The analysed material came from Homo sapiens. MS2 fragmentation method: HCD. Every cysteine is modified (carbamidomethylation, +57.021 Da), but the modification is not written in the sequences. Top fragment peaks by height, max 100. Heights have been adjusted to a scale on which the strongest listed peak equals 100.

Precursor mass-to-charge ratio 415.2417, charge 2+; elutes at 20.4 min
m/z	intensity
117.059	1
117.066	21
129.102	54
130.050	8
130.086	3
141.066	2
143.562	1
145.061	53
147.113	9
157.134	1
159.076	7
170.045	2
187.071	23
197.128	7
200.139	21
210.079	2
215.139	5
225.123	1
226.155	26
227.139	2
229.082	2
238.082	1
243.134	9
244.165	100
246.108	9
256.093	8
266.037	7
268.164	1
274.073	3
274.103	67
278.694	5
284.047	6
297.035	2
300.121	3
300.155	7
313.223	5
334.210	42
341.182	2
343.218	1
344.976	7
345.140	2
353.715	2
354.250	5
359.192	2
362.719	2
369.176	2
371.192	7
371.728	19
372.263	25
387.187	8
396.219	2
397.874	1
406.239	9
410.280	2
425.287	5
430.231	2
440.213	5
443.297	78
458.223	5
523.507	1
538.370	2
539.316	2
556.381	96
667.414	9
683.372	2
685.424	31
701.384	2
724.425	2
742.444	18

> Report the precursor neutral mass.
From (m/z − 1.00728) × 2 we get 828.469 Da.

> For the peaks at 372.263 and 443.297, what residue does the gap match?
It works out to 71.034, which fits alanine (A) (residue mass 71.037).

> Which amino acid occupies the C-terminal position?
Residue: lysine (K).

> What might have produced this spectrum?
SGELAKPK 99%

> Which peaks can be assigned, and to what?
117.066  a2
129.102  y1-H2O
130.086  y1-NH3
145.061  b2
147.113  y1
159.076  int GE-CO
187.071  int GE
200.139  int AK
215.139  int EL-CO
225.123  int EL-H2O
226.155  y2-H2O
227.139  y2-NH3
243.134  int EL
244.165  y2
246.108  a3
256.093  b3-H2O
274.103  b3
278.694  y5^2+
300.155  int GEL
313.223  int LAK
334.210  y6-H2O^2+
343.218  y6^2+
354.250  y3-H2O
359.192  a4
362.719  y7-H2O^2+
369.176  b4-H2O
371.192  int GELA
371.728  y7^2+
372.263  y3
387.187  b4
406.239  p-H2O^2+
425.287  y4-H2O
430.231  a5
440.213  b5-H2O
443.297  y4
458.223  b5
556.381  y5
667.414  y6-H2O
683.372  b7
685.424  y6
742.444  y7

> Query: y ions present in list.
y1, y2, y3, y4, y5, y6 and y7.

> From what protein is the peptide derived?
Serine-threonine kinase receptor-associated protein (STRAP, Q9Y3F4), residues 312 to 319.

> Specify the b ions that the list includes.
b2, b3, b4, b5 and b7.

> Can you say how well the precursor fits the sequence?
The expected m/z is 415.2425, making the error -2.0 ppm.